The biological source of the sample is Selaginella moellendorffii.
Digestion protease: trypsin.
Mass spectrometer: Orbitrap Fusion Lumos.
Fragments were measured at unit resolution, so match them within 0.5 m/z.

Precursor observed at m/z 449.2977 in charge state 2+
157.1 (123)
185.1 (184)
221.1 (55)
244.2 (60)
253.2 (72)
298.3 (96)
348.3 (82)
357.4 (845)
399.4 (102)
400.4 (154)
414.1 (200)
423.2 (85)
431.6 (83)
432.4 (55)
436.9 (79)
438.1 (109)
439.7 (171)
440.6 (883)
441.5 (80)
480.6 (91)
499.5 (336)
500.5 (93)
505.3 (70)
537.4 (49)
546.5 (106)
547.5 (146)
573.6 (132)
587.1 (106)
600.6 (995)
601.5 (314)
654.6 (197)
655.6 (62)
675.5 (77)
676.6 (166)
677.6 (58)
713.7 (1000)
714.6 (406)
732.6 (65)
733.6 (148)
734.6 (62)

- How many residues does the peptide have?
  8 residues.

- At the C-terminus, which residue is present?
  The residue is lysine (K).

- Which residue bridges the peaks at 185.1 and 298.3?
  With a residue mass of 113.1, leucine or isoleucine (L/I) matches the gap of 113.2.

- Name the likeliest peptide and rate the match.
  ALLTVRPK
Reliability: confident

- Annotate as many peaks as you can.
  y6 = 713.7; y5 = 600.6; p-H2O++ = 440.6; y6++ = 357.4; y6 isotope = 714.6; y4 = 499.5; y5 isotope = 601.5; y7++ = 414.1; b6 = 654.6; b2 = 185.1; y3 = 400.4; b7-H2O = 733.6; a2 = 157.1; b4 = 399.4; b3 = 298.3; y4 isotope = 500.5; b6 isotope = 655.6; y2 = 244.2

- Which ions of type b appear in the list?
  b2, b3, b4 and b6.

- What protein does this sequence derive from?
  peptidylprolyl isomerase (SELMODRAFT_134839, D8T939), residues 223 to 230 (other genes whose proteins hold it: 3).

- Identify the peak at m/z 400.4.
  The signal at m/z 400.4 corresponds to y3, namely the last 3 residues (RPK), charge 1+.